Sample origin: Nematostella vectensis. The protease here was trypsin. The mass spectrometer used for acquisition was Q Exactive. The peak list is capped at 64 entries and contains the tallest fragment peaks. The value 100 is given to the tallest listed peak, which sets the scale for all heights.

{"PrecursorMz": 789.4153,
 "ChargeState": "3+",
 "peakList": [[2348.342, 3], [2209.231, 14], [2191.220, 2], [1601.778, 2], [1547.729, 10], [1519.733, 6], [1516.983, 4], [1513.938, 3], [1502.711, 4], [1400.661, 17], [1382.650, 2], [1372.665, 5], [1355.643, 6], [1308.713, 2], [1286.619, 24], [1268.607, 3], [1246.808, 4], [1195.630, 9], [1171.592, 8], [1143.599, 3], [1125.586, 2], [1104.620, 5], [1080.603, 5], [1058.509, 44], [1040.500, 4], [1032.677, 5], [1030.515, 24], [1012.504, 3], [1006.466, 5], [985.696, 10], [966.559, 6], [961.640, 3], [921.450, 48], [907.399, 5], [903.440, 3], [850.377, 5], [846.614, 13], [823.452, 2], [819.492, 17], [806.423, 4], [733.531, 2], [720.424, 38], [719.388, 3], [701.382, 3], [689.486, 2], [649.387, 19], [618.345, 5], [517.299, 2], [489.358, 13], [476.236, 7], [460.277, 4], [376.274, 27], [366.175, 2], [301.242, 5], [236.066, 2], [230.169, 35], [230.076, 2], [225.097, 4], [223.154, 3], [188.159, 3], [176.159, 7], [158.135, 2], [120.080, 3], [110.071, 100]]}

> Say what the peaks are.
376.274 → y1 +K[TMT6plex]
489.358 → y2 +L
649.387 → y3 +C[Carbamidomethyl]
720.424 → y4 +A
819.492 → y5 +V
966.559 → y6 +F
1080.603 → y7 +N
1195.630 → y8 +D
1308.713 → y9 +I
460.277 → b2 +[TMT6plex]-VM
517.299 → b3 +G
618.345 → b4 +T
719.388 → b5 +T
806.423 → b6 +S
921.450 → b7 +D
1058.509 → b8 +H
1171.592 → b9 +I
1286.619 → b10 +D
1400.661 → b11 +N
1547.729 → b12 +F
701.382 → b5-H2O
903.440 → b7-H2O
1040.500 → b8-H2O
1268.607 → b10-H2O
1382.650 → b11-H2O
301.242 → a1
1030.515 → a8
1143.599 → a9
1372.665 → a11
1519.733 → a12
230.076 → internal DN
366.175 → internal DHI
110.071 → Imm-H
120.080 → Imm-F
230.169 → whole tag

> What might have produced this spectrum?
- [TMT6plex]-VMGTTSDHIDNFVAC[Carbamidomethyl]LK[TMT6plex], 99%